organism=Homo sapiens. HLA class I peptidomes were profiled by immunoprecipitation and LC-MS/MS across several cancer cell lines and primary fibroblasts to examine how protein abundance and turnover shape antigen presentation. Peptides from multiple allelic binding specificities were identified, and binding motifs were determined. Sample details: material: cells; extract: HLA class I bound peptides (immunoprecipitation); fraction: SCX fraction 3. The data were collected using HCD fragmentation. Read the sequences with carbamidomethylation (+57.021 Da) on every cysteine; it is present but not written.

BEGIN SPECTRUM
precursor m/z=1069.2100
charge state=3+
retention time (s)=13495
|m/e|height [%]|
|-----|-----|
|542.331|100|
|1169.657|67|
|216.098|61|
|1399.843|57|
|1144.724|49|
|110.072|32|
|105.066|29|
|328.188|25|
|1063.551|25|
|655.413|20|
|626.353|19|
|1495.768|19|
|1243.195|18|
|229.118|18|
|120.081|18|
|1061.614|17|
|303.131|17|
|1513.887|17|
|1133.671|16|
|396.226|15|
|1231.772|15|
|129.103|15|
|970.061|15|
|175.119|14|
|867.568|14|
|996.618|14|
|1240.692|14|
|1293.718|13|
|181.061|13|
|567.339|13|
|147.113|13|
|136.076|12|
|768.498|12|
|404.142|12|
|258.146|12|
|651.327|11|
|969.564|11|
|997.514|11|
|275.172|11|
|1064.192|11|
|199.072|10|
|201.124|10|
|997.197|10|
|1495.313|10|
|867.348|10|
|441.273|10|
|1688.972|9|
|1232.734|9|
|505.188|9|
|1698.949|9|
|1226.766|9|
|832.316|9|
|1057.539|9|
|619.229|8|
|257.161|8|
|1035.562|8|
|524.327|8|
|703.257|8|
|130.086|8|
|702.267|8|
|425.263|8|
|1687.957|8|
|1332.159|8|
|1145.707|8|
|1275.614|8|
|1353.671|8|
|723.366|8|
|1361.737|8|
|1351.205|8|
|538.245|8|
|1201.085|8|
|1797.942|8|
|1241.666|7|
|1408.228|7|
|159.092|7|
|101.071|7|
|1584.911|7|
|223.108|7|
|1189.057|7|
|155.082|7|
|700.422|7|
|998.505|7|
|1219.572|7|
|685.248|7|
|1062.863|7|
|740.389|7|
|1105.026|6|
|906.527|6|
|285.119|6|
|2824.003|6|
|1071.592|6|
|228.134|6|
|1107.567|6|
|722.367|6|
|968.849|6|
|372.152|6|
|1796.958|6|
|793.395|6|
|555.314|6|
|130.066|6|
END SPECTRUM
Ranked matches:
1. SQSSNDTFPTAMHIAAAIEVHEVLLPGLQK at M+1 [0.85]
2. SQSSN(deam)DTFPTAMHIAAAIEVHEVLLPGLQK [0.05]
The 1 Da shift has two readings: isotope or deamidation.
Modifications: none
Backbone bonds with an ion: 18 of 29
Organism: Homo sapiens
Residues the ladder does not order: S1-Q2, P9-M12, H13-I14, A15-E19, P26-L28
Assignments for the leading candidate:
147.113 y1
275.172 y2
542.331 y5
655.413 y6
768.498 y7
867.568 y8
996.618 y9
1133.671 y10
567.339 y10^2+
1232.734 y11
1687.957 y16
969.564 y18^2+
1169.657 y22^2+
1243.195 y23^2+
1293.718 y24^2+
1351.205 y25^2+
1408.228 y26^2+
216.098 b2
303.131 b3
619.229 b6
867.348 b8
1105.026 b21^2+
1275.614 b24^2+
1332.159 b25^2+
129.103 y1-H2O
130.086 y1-NH3
257.161 y2-H2O
258.146 y2-NH3
1061.614 y20-H2O^2+
199.072 b2-NH3
285.119 b3-H2O
372.152 b4-H2O
702.267 b7-H2O
703.257 b7-NH3
155.082 internal PG
396.226 internal PGLQ
404.142 internal SSND
538.245 internal PTAMH
651.327 internal PTAMHI
101.071 imm. Q
110.072 imm. H
120.081 imm. F
970.061 y18^2+ 13C
1688.972 y16 13C
Looks chimeric with: DIVINANPASPPLSLLVLHR (2+), giving y1 175.119, b2 229.118, b3 328.188, y3 425.263, b4 441.273, b5 555.314, b6 626.353, y10 1144.724, y13 1399.843, y14 1513.887